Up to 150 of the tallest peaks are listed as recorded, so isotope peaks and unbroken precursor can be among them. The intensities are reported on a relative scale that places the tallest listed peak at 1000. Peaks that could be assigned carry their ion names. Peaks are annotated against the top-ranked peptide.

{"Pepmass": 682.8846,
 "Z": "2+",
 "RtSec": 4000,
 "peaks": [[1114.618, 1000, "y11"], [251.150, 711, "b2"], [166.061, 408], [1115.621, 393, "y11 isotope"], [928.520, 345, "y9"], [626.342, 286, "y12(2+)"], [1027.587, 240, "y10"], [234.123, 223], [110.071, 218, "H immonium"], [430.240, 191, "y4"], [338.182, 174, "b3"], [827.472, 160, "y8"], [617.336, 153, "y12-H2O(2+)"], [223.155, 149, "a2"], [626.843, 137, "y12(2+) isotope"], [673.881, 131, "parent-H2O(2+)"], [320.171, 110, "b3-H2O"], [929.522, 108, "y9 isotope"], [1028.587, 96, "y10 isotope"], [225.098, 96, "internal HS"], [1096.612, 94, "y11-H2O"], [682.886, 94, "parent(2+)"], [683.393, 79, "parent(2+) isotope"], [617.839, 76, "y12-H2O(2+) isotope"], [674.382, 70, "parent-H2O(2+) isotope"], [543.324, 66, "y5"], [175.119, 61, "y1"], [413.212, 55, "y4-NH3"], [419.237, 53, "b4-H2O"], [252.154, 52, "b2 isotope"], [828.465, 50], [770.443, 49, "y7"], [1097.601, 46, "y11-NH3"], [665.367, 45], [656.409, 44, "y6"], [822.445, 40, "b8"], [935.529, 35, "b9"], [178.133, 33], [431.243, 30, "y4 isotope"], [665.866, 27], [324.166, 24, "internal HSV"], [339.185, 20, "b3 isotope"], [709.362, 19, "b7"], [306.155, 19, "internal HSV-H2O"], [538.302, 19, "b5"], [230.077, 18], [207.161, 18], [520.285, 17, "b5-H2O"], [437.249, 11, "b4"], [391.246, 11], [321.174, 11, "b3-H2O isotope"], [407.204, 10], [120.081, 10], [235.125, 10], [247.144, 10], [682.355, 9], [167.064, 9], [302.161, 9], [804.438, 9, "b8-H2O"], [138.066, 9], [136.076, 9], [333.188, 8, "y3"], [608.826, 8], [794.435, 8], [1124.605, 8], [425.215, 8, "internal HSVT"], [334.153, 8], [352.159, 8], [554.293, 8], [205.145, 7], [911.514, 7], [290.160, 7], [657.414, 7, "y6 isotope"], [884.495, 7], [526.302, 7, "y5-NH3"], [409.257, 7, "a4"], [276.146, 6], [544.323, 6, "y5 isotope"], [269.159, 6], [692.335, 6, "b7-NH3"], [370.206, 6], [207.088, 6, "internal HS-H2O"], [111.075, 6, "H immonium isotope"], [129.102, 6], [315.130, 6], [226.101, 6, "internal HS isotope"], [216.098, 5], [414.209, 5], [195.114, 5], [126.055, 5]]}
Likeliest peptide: IHSVTGNLLPSAR
Confidence in the match: high
Modifications: none | Molecular formula: C59H101N19O18 | Calculated monoisotopic mass: 1363.7572 Da | Backbone bonds with an ion: 11 of 12 | Observed mass: 1363.755 Da

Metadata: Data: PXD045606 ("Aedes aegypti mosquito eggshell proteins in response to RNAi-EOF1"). Derived from Aedes aegypti aegypti. The digest was prepared with trypsin. Acquired on Q Exactive Plus.